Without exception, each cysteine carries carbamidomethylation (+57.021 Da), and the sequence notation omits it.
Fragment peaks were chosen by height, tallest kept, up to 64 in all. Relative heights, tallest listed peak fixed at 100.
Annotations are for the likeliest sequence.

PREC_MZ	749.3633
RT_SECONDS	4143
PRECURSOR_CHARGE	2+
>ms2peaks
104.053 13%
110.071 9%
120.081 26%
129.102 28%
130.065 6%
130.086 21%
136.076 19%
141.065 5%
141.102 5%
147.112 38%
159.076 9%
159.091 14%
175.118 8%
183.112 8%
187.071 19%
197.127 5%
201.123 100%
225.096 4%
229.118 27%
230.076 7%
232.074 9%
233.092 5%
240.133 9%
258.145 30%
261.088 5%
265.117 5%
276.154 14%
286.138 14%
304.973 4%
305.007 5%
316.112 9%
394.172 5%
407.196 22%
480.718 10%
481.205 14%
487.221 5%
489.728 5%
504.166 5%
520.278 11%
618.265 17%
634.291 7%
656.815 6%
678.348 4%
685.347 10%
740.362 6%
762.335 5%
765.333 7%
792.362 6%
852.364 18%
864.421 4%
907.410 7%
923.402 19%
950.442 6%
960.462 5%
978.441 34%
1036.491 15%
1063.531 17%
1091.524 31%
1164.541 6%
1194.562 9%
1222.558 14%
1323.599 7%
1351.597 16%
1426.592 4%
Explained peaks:
immonium M: 104.053
immonium F: 120.081
y1-H2O: 129.102
y1-NH3: 130.086
SA-H2O internal: 141.065
y1: 147.112
SA internal: 159.076
immonium W: 159.091
y2-H2O: 258.145
ME internal: 261.088
y2: 276.154
y3: 407.196
b8-H2O++: 480.718
b8-NH3++: 481.205
b4: 487.221
b8++: 489.728
y4: 520.278
b5: 634.291
y6: 678.348
precursor-H2O++: 740.362
y7: 864.421
b7: 907.410
a8: 950.442
b8: 978.441
a9: 1063.531
b9: 1091.524
a10: 1194.562
b10: 1222.558
b11: 1351.597
ID: SRNEFWSALMEK [secure, 99%]
PTMs: none | Elemental formula: C66H100N18O20S | Mass error: +2.6 ppm | Intensity explained: 51% | Neutral mass: 1496.712 Da
Likely also present: DLGEEYNDFQLASFHSCSK/3 at m/z 749.66, with b2 229.118, b3 286.138, y3 394.172, y5 618.265, y6 765.333, y7 852.364, y8 923.402, y9 1036.491, y10 1164.541

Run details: The peptides come from proteins digested with trypsin. These are HCD spectra acquired on Q Exactive HF-X.